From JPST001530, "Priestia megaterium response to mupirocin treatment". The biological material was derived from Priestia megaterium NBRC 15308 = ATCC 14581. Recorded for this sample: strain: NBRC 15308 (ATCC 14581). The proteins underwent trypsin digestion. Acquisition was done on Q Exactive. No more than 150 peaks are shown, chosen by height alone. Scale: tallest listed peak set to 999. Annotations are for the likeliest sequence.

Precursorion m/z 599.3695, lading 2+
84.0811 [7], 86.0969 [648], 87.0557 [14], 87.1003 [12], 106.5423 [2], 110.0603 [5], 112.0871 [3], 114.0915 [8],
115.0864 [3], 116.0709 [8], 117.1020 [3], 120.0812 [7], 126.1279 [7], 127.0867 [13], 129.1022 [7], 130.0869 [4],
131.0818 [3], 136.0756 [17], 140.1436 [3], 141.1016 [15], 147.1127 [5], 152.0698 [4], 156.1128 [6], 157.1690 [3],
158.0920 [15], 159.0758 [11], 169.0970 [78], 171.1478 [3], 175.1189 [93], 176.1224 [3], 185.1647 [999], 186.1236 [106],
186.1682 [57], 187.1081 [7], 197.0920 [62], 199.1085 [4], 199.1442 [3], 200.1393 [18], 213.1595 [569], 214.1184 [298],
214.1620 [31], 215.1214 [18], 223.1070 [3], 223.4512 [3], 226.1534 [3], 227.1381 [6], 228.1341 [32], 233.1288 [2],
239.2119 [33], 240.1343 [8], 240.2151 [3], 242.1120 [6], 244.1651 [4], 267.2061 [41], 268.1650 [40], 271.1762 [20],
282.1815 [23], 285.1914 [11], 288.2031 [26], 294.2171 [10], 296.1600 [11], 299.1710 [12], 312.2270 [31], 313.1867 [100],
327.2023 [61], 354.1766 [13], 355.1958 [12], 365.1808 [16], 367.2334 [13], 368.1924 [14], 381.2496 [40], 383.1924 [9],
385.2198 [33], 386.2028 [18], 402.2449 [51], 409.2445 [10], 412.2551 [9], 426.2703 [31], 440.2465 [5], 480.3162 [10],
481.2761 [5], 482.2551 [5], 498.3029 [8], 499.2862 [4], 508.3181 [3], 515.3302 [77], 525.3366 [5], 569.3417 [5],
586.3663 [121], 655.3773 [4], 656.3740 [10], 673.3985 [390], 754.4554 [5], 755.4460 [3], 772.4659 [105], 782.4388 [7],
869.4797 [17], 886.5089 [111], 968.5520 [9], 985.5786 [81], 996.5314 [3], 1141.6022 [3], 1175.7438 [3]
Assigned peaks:
m/z 175.1189: y1 +R
m/z 288.2031: y2 +I
m/z 402.2449: y3 +N
m/z 515.3302: y4 +L
m/z 586.3663: y5 +A
m/z 673.3985: y6 +S
m/z 772.4659: y7 +V
m/z 886.5089: y8 +N
m/z 985.5786: y9 +V
m/z 213.1595: b2 +VI
m/z 312.2270: b3 +V
m/z 426.2703: b4 +N
m/z 525.3366: b5 +V
m/z 158.0920: y1-NH3
m/z 271.1762: y2-NH3
m/z 385.2198: y3-NH3
m/z 498.3029: y4-NH3
m/z 569.3417: y5-NH3
m/z 656.3740: y6-NH3
m/z 754.4554: y7-H2O
m/z 755.4460: y7-NH3
m/z 869.4797: y8-NH3
m/z 968.5520: y9-NH3
m/z 294.2171: b3-H2O
m/z 409.2445: b4-NH3
m/z 185.1647: a2
m/z 131.0818: SA-CO internal
m/z 159.0758: SA internal
m/z 169.0970: VS-H2O internal
m/z 186.1236: VN-CO internal
m/z 187.1081: VS internal
m/z 200.1393: LN-CO internal
m/z 214.1184: VN internal
m/z 228.1341: LN internal
m/z 299.1710: ALN internal
m/z 313.1867: VNV internal
m/z 327.2023: IVN internal
m/z 386.2028: SALN internal
m/z 412.2551: ALNI internal
m/z 86.0969: L/I immonium
m/z 87.0557: N immonium
m/z 112.0871: R-NH3 immonium
m/z 87.1003: L/I immonium 13C
m/z 176.1224: y1 13C
m/z 186.1682: a2 13C
m/z 214.1620: b2 13C
m/z 215.1214: VN internal 13C
Putative peptide: VIVNVSALNIR 99%
Theoretical neutral mass: 1196.7241 Da
Mass error: +0.3 ppm
Backbone bonds with an ion: 9 of 10
Protein: Uncharacterized protein (BG04_437, A0A0B6AEG4)
Neutral mass: 1196.724 Da
Order taken from the database: V1-I2